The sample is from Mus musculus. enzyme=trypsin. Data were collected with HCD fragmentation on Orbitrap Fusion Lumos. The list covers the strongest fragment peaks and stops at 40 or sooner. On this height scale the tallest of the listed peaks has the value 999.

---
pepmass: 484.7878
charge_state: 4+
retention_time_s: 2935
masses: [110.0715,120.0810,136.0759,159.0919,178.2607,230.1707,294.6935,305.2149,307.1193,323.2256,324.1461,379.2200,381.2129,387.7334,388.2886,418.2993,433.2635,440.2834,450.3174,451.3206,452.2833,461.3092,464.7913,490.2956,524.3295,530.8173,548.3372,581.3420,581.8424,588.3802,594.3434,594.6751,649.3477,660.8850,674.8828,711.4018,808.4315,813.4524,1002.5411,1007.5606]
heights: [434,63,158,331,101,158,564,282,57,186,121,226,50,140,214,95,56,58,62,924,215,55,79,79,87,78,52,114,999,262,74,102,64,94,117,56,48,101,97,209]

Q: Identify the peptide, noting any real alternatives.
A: [TMTpro]-FYK[TMTpro]DWHK[TMTpro] - secure

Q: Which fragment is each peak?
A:
- H immonium, 110.0715
- F immonium, 120.0810
- Y immonium, 136.0759
- W immonium, 159.0919
- y2++, 294.6935
- cleaved tag, 305.2149
- int. WH, 324.1461
- y3-NH3++, 379.2200
- y3++, 387.7334
- y1, 451.3206
- b1, 452.2833
- b3++, 524.3295
- int. K[TMTpro]D, 548.3372
- b4++, 581.8424
- y2, 588.3802
- b5++, 674.8828
- int. YK[TMTpro]D, 711.4018

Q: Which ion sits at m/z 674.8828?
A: m/z 674.8828 corresponds to b5++, i.e. the first 5 residues (FYKDW), charge 2+.

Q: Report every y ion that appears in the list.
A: y1, y2 and y3.